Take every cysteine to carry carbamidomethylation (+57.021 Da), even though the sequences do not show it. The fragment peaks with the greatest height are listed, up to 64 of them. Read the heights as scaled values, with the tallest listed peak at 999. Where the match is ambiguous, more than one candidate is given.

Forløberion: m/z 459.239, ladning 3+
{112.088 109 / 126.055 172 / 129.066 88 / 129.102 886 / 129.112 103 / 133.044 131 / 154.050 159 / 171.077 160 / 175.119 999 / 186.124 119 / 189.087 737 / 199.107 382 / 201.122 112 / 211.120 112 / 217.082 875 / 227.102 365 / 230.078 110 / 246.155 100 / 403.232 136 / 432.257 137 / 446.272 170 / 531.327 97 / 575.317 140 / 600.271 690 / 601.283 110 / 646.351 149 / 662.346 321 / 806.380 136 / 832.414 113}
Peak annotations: 112.088: immonium R-NH3; 129.112: immonium R; 133.044: immonium C(cam); 175.119: y(1); 403.232: y(3); 531.327: y(4); 646.351: y(5); 806.380: y(6)
Possible sequences:
  KLDNVCDKLDR, probability 0.98
Modified residues: only the fixed ones; Formula: C56H98N18O20S; Calculated monoisotopic mass: 1374.6925 Da; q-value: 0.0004; Precursor neutral mass: 1374.695 Da; Stretches of unproven order: K1-V5, L9-D10
Probably mixed in: AREQDLSETVAR (3+), giving 246.155: y(2); 446.272: y(4); 575.317: y(5); 600.271: b(5); 662.346: y(6)

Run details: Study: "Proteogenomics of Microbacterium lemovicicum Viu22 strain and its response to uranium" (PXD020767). Origin (species): Microbacterium sp. LEw-1055. Sample details: strain: Viu22. The protein sample was treated with trypsin for digestion. Tandem mass spectra were obtained on Q Exactive HF.